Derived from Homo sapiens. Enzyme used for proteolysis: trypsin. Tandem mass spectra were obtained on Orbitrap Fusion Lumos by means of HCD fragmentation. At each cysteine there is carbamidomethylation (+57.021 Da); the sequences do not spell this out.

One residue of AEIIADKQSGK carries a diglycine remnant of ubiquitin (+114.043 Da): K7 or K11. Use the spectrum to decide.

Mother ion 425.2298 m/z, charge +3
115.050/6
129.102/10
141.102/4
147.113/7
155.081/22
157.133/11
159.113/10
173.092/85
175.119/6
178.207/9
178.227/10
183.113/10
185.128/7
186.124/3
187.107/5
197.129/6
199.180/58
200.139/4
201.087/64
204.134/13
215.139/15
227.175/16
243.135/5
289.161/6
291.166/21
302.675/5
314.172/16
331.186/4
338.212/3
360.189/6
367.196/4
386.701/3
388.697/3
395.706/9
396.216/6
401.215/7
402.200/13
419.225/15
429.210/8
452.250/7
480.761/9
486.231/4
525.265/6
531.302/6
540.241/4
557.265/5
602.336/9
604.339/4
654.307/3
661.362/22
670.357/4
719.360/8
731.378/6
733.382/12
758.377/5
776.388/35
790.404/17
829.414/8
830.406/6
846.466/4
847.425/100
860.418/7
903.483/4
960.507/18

With the modification on K7 there is a fit to y1 at 147.113, y2 at 204.134 and y3 at 291.166; with it on K11 there is not. The residue carrying it is K7: AEIIADK[GG]QSGK.

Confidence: secure
What each peak is: {"847.425": "y7", "173.092": "a2", "201.087": "b2", "199.180": "internal II-28", "776.388": "y6", "661.362": "y5", "291.166": "y3", "960.507": "y8", "227.175": "internal II", "314.172": "b3", "215.139": "internal EI-28", "419.225": "y4", "204.134": "y2", "402.200": "y4-17", "157.133": "internal IA-28", "129.102": "y1-18", "480.761": "y8^2", "429.210": "internal ADK[GG]", "829.414": "y7-18", "185.128": "internal IA", "147.113": "y1", "401.215": "y4-18", "830.406": "y7-17", "243.135": "internal EI", "758.377": "y6-18", "187.107": "y2-17", "557.265": "internal ADK[GG]Q", "331.186": "y5^2", "486.231": "internal DK[GG]Q", "388.697": "y6^2", "186.124": "y2-18"}